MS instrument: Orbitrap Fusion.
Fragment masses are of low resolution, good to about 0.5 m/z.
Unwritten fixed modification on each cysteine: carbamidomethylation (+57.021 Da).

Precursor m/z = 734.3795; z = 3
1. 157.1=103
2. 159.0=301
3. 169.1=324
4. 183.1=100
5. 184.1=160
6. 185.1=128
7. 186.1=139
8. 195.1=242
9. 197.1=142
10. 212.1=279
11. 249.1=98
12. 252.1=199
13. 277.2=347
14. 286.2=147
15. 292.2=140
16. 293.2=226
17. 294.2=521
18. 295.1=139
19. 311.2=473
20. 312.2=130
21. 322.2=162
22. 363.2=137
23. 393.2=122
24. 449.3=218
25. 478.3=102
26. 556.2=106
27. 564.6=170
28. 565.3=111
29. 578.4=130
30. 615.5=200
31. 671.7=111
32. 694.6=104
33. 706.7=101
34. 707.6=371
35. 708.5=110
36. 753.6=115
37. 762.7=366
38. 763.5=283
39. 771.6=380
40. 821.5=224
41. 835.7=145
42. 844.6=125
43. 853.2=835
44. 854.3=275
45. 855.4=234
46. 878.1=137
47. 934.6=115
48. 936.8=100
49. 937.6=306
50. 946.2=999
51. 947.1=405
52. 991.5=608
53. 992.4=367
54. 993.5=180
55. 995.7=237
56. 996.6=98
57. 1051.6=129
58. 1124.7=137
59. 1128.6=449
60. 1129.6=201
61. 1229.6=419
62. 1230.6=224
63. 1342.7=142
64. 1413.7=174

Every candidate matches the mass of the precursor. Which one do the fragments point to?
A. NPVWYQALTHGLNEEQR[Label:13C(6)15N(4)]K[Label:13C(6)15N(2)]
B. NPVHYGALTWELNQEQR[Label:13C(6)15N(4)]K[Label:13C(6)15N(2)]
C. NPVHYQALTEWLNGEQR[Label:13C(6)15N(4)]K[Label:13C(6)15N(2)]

Option: A; peptide: NPVWYQALTHGLNEEQR[Label:13C(6)15N(4)]K[Label:13C(6)15N(2)]. How many b and y ions does each candidate match? 19 for A, 7 for B and 6 for C.

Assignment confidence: almost certain
Assigned peaks:
immonium W	159.0
a2	184.1
b2-NH3	195.1
b2	212.1
b3-H2O	293.2
b3-NH3	294.2
b3	311.2
y3	449.3
y9++	565.3
y4	578.4
y10++	615.5
y12++	707.6
y13++	771.6
y6	821.5
y14++	853.2
y7	934.6
y15++	946.2
y8	991.5
y8 isotope	992.4
y16++	995.7
y9	1128.6
y9 isotope	1129.6
y10	1229.6
y10 isotope	1230.6
y11	1342.7
y12	1413.7